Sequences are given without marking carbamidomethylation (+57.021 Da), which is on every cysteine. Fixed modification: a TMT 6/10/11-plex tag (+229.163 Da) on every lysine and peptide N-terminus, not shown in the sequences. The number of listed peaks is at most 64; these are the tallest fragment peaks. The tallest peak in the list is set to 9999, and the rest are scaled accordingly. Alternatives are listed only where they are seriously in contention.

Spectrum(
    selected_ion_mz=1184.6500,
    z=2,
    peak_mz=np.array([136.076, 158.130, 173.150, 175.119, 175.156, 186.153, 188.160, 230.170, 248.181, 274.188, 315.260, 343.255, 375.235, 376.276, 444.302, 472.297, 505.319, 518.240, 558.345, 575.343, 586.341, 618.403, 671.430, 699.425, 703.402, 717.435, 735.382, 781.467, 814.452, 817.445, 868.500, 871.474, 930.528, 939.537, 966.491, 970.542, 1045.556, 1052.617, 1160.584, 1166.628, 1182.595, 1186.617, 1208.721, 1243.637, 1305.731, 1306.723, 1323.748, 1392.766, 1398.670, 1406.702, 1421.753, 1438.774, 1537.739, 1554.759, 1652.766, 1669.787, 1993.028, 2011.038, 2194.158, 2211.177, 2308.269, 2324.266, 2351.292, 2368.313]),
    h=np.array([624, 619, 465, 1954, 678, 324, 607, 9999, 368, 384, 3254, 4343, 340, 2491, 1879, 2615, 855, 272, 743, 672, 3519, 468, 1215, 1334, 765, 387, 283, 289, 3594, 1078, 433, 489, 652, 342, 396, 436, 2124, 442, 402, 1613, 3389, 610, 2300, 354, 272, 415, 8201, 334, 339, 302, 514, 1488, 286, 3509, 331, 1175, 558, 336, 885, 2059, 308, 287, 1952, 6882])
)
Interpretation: ITMQNLN[Deamidated]DRLASYLEK
Conf.: confident, 99%
Modified residues: deamidation on N7
Elemental formula: C98[13C]8H176N24[15N]2O32S
Theoretical neutral mass: 2367.2874 Da
Mass error: -0.8 ppm
From protein: Keratin, type I cytoskeletal 13 (KRT13, P13646)
Observed mass: 2367.285 Da
Annotated peaks: 136.08 (Imm-Y), 230.17 (whole tag), 315.26 (a1), 343.26 (b1), 376.28 (y1), 444.30 (b2), 505.32 (y2), 575.34 (b3), 618.40 (y3), 703.40 (b4), 781.47 (y4), 817.45 (b5), 868.50 (y5), 930.53 (b6), 939.54 (y6), 1045.56 (b7), 1052.62 (y7), 1160.58 (b8), 1208.72 (y8), 1305.73 (y9-H2O), 1306.72 (y9-NH3), 1323.75 (y9), 1421.75 (y10-NH3), 1438.77 (y10), 1993.03 (b15)

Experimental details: The sample comes from Homo sapiens. Experimental condition: material: esophageal biopsy; multiplexed: Barrett's esophagus, paired adjacent normal and non-Barrett's control biopsies. The digesting enzyme was trypsin. The instrument was Q Exactive HF-X. The software merged each recognised isotope cluster into one peak at charge 1.